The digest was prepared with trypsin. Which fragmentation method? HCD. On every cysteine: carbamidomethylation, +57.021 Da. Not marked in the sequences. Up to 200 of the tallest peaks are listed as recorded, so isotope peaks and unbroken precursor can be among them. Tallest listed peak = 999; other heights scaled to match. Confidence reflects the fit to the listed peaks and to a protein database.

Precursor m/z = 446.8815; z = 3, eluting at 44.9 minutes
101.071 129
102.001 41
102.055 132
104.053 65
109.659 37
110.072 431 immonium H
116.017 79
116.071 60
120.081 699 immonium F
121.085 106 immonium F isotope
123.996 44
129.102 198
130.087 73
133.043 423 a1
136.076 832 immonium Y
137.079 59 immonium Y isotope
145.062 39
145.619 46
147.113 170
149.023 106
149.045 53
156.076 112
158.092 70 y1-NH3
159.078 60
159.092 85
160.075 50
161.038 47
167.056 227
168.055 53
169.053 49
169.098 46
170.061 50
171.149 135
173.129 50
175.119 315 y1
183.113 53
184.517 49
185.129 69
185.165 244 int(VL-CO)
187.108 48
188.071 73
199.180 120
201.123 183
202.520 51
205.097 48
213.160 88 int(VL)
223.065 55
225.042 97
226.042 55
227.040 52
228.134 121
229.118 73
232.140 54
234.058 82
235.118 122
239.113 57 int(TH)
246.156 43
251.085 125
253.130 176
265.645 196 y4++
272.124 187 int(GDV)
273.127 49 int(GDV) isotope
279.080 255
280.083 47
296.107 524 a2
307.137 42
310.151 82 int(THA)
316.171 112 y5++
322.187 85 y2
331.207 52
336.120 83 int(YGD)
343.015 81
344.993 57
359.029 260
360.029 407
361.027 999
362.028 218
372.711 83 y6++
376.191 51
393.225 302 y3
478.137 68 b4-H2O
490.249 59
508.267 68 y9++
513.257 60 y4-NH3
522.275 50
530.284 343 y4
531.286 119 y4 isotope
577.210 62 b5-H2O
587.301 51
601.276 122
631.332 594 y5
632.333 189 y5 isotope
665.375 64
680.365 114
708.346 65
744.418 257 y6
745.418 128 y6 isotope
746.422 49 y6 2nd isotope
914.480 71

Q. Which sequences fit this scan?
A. CYGDVLTHAFR, confident

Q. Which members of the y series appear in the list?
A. y1, y2, y3, y4, y5, y6 and y9.

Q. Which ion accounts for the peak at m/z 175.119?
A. The identity of the m/z 175.119 peak is y1: the last residue (R), charge 1+.

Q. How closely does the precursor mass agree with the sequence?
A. With a calculated m/z of 446.8802, the error comes to +3.0 ppm.